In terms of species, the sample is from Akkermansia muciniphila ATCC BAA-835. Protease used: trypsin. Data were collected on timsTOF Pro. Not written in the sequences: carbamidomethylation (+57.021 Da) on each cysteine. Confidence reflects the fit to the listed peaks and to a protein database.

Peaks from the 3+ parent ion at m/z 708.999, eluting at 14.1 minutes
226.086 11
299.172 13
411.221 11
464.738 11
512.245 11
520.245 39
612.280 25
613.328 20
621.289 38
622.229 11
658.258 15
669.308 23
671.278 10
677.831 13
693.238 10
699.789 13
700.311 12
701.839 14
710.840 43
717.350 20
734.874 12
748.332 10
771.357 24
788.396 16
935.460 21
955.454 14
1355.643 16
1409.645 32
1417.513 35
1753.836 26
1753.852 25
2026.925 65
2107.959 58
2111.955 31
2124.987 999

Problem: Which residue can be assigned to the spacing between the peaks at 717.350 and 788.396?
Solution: Spacing 71.046 -> alanine (A), residue mass 71.037.

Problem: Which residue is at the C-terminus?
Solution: Arginine (R)

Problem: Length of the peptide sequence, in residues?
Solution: 20 amino acid residues.

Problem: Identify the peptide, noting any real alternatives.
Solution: PCNTNALIAMHNASGVPSDR (99%)

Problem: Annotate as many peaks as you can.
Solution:
y7	717.35
y8	788.40
y10^2	520.25
y12^2	621.29
y13^2	677.83
y17	1753.85
b6	658.26
b7	771.36
b9	955.45
b11^2	612.28
b12^2	669.31
b14^2	748.33
precursor	2124.99

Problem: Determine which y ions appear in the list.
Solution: y7, y8, y10, y12, y13 and y17.